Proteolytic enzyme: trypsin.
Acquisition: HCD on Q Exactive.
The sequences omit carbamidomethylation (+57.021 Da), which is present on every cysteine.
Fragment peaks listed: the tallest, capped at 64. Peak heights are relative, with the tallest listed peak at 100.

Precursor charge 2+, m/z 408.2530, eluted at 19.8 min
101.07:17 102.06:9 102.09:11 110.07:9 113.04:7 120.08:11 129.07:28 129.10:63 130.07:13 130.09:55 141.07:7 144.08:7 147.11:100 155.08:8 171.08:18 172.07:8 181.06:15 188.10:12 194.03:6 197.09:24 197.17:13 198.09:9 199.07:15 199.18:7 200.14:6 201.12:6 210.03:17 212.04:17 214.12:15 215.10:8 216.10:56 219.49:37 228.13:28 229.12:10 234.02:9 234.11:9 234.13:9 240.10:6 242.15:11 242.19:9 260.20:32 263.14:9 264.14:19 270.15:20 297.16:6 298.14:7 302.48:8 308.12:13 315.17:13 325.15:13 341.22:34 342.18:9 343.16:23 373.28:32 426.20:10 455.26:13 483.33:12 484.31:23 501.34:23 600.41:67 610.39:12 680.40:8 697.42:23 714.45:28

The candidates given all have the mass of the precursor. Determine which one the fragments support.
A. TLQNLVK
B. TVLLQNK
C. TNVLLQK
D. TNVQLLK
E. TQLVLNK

Result: D, TNVQLLK. b and y ions that find a matching peak: 2 for A, 3 for B, 6 for C, 8 for D and 2 for E.

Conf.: almost certain
Annotation: y1+ = 147.11; y2+ = 260.20; y3+ = 373.28; y4+ = 501.34; y5+ = 600.41; y6+ = 714.45; b2+ = 216.10; b3+ = 315.17; y1-H2O+ = 129.10; y1-NH3+ = 130.09; y2-H2O+ = 242.19; y4-H2O+ = 483.33; y4-NH3+ = 484.31; y6-NH3+ = 697.42; b2-H2O+ = 198.09; b2-NH3+ = 199.07; b3-H2O+ = 297.16; b3-NH3+ = 298.14; b4-NH3+ = 426.20; a2+ = 188.10; internal VQ-CO = 200.14; internal NV = 214.12; internal VQ = 228.13; internal QL = 242.15; internal VQL = 341.22; internal NVQ = 342.18; internal NVQL = 455.26; Q immonium = 101.07